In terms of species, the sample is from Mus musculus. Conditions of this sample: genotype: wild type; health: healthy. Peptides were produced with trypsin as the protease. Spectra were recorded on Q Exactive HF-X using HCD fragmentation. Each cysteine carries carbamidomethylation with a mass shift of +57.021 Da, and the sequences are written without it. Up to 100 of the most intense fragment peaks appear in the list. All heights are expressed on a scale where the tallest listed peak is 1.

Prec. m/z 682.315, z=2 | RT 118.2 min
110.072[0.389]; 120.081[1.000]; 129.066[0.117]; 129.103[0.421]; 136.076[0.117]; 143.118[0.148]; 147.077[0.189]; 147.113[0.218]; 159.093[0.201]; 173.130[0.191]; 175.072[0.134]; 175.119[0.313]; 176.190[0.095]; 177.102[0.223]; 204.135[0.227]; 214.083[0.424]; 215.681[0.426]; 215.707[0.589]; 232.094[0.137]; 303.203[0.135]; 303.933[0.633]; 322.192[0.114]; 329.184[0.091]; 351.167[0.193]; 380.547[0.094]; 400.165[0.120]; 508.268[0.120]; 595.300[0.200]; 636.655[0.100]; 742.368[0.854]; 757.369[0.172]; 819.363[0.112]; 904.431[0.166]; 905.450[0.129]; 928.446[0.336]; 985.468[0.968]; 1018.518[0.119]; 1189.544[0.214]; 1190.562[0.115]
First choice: SSGFGWFSWFR 99%
Mods: none | Calculated monoisotopic mass: 1362.6146 Da | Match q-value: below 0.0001 | From protein: Protein transport protein Sec16B (Sec16b, Q91XT4) | Position in protein: 900-910 | Organism: Mus musculus | Order not shown by the fragments: none
Ion assignments: y1 at 175.119, y2 at 322.192, y3 at 508.268, y4 at 595.300, y5 at 742.368, y6 at 928.446, y7 at 985.468, y9 at 1189.544, b2 at 175.072, b3 at 232.094, b3-18 at 214.083, a2 at 147.077, imm(F) at 120.081, imm(W) at 159.093